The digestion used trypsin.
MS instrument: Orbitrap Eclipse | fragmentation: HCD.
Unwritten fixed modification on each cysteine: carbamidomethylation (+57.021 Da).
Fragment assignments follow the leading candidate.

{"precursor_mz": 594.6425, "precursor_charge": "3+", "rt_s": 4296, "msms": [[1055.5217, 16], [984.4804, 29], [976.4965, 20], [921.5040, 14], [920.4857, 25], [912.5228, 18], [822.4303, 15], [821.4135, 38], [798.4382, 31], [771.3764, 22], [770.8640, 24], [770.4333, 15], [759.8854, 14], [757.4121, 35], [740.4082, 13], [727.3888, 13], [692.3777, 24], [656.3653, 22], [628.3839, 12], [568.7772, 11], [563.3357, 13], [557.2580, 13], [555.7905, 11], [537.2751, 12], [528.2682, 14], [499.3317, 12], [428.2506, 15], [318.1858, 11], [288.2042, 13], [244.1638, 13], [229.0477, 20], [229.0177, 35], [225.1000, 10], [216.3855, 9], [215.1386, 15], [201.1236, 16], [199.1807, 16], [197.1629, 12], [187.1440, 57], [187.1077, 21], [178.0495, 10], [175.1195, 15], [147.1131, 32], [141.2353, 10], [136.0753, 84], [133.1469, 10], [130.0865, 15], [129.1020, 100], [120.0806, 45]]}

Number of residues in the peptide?
It contains 15 residues.

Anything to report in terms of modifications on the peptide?
Yes, this peptide carries oxidation on M13.

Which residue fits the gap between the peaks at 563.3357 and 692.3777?
A difference of 129.0420 is observed; it matches glutamate (E), residue mass 129.0426.

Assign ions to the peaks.
| m/z | ion |
|---|---|
| 136.08 | imm(Y) |
| 821.41 | y6 |
| 798.44 | b8 |
| 984.48 | y7 |
| 920.49 | y7-64 |
| 692.38 | y5 |
| 770.86 | y13(2+) |
| 656.37 | b6 |
| 1055.52 | y8 |
| 175.12 | y1 |
| 528.27 | y8(2+) |
| 563.34 | y4 |
| 727.39 | b7 |
| 628.38 | y5-64 |

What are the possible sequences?
KLLDADAAYEELM(+15.99)KR (high, 99%)